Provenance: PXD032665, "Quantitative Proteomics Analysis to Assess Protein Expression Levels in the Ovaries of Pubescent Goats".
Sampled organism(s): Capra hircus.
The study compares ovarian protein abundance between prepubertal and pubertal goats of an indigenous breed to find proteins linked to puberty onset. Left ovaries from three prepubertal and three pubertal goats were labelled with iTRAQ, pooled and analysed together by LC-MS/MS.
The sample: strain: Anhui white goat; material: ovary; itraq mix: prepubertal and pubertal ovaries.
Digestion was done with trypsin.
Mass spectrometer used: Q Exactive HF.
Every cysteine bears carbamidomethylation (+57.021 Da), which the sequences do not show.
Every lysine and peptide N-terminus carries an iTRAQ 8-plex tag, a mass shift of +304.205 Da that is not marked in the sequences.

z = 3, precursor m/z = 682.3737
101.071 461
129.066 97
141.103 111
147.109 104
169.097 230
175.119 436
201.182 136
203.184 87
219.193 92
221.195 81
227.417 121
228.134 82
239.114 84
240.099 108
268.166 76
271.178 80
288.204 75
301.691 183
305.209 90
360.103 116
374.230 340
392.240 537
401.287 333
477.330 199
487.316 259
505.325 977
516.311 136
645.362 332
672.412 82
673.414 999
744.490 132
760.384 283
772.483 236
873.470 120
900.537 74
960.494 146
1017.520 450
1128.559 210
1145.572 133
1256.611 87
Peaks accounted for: 175.119 (y(1) +R), 288.204 (y(2) +I), 401.287 (y(3) +L), 516.311 (y(4) +D), 645.362 (y(5) +E), 760.384 (y(6) +D), 873.470 (y(7) +L), 960.494 (y(8) +S), 1017.520 (y(9) +G), 1145.572 (y(10) +Q), 392.240 (b(1) +S), 505.325 (b(2) +L), 673.414 (b(4) +PA), 772.483 (b(5) +V), 900.537 (b(6) +Q), 271.178 (y(2)-NH3), 1128.559 (y(10)-NH3), 1256.611 (y(11)-NH3), 487.316 (b(2)-H2O), 477.330 (a(2)), 744.490 (a(5)), 141.103 (internal-PA-CO), 169.097 (internal-PA), 228.134 (internal-VQ), 268.166 (internal-PAV), 360.103 (internal-DED), 101.071 (Q immonium), 305.209 (whole tag)
Peptide: SLPAVQQGSLDEDLIR, 99%
Modifications: only the fixed ones; Chemical formula: C81[13C]7H149N24[15N]O30; Calculated monoisotopic mass: 2044.1107 Da; Intensity explained: 83%; Source protein: Ubiquitin-like modifier-activating enzyme 1 (UBA1, A0A452FHX6); Position in protein: 477-492